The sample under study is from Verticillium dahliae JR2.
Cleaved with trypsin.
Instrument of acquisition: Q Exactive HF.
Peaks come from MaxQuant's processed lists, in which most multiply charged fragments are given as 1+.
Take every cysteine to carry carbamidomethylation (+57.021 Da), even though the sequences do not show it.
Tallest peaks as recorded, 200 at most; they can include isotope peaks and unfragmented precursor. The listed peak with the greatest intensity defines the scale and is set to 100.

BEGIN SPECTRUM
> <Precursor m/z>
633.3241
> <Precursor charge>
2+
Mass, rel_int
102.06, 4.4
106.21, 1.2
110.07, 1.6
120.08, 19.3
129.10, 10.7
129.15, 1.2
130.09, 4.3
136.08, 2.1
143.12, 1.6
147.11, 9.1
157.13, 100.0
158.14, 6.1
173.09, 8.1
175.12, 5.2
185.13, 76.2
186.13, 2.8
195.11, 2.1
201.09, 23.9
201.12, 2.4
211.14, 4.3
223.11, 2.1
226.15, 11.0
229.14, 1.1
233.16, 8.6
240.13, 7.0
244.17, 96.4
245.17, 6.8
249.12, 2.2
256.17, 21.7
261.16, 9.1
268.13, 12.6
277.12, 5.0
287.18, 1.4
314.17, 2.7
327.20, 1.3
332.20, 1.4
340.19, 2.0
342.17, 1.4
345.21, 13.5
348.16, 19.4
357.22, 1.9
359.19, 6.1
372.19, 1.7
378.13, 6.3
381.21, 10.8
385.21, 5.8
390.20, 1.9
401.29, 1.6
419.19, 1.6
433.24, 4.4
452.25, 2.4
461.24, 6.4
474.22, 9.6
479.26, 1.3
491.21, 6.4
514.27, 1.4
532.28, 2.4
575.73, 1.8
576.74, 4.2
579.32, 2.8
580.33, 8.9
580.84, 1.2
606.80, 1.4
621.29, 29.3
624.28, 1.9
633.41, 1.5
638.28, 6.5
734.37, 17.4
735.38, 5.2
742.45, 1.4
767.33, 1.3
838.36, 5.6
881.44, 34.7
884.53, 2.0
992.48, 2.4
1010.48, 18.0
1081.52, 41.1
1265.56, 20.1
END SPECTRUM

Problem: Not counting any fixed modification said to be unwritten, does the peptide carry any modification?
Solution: No modifications to list.

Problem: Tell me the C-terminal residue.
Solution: K = lysine.

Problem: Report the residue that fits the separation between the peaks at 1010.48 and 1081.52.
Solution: gap=71.04; residue=alanine (A); residue mass=71.04

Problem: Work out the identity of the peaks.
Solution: immonium E 102.06; immonium F 120.08; y1-H2O 129.10; y1-NH3 130.09; y1 147.11; a2 157.13; a2 isotope 158.14; int(AE-CO) 173.09; b2 185.13; b2 isotope 186.13; int(AE) 201.09; y2-H2O 226.15; int(FL-CO) 233.16; y2 244.17; y2 isotope 245.17; int(EF-CO) 249.12; b3 256.17; int(FL) 261.16; int(EF) 277.12; int(LAE) 314.17; y3-NH3 342.17; int(AEF) 348.16; a4 357.22; y3 359.19; int(EFL-H2O) 372.19; int(FDD) 378.13; b4 385.21; int(EFL) 390.20; int(LAEF) 461.24; y4 474.22; int(LFDD) 491.21; b5 532.28; y5 621.29; y6 734.37; y7 881.44; y8-H2O 992.48; y8 1010.48; y9 1081.52

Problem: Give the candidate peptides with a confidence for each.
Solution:
#1 ALAEFLFDDPK | 99%

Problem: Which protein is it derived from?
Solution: Clp R domain-containing protein (BJF96_g1739, A0A2J8CNB6), residues 645 to 655.

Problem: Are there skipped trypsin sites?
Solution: Count: 0.